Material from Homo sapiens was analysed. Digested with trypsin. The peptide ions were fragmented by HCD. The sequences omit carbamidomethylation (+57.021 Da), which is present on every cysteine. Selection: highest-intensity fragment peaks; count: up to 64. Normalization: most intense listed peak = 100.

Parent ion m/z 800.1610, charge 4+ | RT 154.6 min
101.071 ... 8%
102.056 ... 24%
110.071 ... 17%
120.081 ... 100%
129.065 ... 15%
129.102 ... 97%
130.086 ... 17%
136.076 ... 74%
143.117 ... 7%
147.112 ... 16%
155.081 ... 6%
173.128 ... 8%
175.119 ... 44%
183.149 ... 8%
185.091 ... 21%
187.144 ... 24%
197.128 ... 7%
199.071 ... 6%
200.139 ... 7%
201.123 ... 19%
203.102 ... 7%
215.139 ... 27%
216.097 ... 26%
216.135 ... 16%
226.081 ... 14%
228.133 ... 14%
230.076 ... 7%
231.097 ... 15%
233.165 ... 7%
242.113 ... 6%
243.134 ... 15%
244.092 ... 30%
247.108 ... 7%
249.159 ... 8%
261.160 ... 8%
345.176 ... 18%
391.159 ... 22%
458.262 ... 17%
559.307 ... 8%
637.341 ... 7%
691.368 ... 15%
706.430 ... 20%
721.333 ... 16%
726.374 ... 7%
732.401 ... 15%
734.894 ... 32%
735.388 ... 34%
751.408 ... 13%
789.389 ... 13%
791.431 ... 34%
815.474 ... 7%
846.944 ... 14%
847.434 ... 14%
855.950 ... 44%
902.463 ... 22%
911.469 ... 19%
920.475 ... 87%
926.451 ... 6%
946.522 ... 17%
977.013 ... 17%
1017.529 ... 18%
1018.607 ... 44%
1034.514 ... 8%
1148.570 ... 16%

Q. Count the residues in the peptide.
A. 27 residues.

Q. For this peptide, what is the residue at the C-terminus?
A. The residue is arginine (R).

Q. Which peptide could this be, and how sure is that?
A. SKELTTEIDNNIEQ[+0.9840]ISSYKSEITELRR (secure, 99%)

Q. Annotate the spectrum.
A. {"102.06": "imm E", "136.08": "imm Y", "175.12": "y1", "216.14": "b2", "345.18": "b3", "458.26": "b4", "559.31": "b5", "691.37": "y11^2+", "726.37": "y12-NH3^2+", "734.89": "y12^2+", "789.39": "b7", "791.43": "y13^2+", "846.94": "y14-H2O^2+", "847.43": "y14-NH3^2+", "855.95": "y14^2+", "911.47": "y15-H2O^2+", "920.48": "y15^2+", "977.01": "y16^2+", "1017.53": "b9", "1148.57": "y19^2+"}

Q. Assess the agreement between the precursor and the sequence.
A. m/z calculated: 800.1598. Resulting error: +1.6 ppm.